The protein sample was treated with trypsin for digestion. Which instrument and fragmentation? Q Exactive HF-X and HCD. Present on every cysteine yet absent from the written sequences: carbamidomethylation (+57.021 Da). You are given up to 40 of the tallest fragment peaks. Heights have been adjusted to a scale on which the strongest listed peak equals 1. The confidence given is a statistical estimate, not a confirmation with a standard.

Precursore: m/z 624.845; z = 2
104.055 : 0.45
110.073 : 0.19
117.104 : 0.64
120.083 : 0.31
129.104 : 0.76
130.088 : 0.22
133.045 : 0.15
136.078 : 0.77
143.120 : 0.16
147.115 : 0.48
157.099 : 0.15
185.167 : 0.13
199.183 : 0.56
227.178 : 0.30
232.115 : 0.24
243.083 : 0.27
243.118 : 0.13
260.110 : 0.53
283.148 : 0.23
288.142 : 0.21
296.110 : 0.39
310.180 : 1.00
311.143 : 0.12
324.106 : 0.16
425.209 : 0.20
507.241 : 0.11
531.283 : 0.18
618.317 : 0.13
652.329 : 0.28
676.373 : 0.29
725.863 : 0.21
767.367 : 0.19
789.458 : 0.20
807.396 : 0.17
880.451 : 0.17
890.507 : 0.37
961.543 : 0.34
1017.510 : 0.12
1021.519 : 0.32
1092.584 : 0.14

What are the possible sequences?
1) GVMATLNQSLSK, very high

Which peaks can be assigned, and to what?
147.115 -> y(1) | 676.373 -> y(6) | 789.458 -> y(7) | 890.507 -> y(8) | 961.543 -> y(9) | 1092.584 -> y(10) | 157.099 -> b(2) | 288.142 -> b(3) | 130.088 -> y(1)-NH3 | 129.104 -> a(2) | 104.055 -> imm. M